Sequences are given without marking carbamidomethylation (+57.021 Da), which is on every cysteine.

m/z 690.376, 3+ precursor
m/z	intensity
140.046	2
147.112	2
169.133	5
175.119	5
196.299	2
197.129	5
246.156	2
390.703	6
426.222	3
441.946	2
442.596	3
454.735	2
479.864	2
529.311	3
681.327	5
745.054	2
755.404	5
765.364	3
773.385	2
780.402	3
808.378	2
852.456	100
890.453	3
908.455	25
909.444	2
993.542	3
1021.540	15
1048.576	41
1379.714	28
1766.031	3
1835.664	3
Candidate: HTNQTVVAGIPVPPEKPER
Estimated confidence: very high, 99%
Lower-ranked matches: n/a
Matched intensity: 79%; Bonds covered: 9 of 18; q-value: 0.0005; Protein match: Protein FAM76A (CELE_K04F10.7, O44772); Protein positions: 105-123; Species: Caenorhabditis elegans; Precursor neutral mass: 2068.106 Da; Order not shown by the fragments: H1-V6, P11-V12, P14-E15, K16-E18
Peak labels:
169.13  internal PV-CO
175.12  y1
197.13  internal PV
390.70  b7++
426.22  b8++
454.74  b9++
529.31  y4
681.33  b6
755.40  y6
780.40  b7
852.46  y7
890.45  b9-H2O
908.46  b9
993.54  a10
1021.54  b10
1048.58  y9

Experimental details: The sample analysed here came from Caenorhabditis elegans. Experimental condition: material: whole worm lysate, RNA bait pulldown; time: gravid adult; medium: NGM plates with E. coli HB101. Proteolysis: trypsin. MS/MS acquired on Q Exactive. Multiply charged fragments may be listed at their singly charged m/z, since the data were charge-deconvoluted.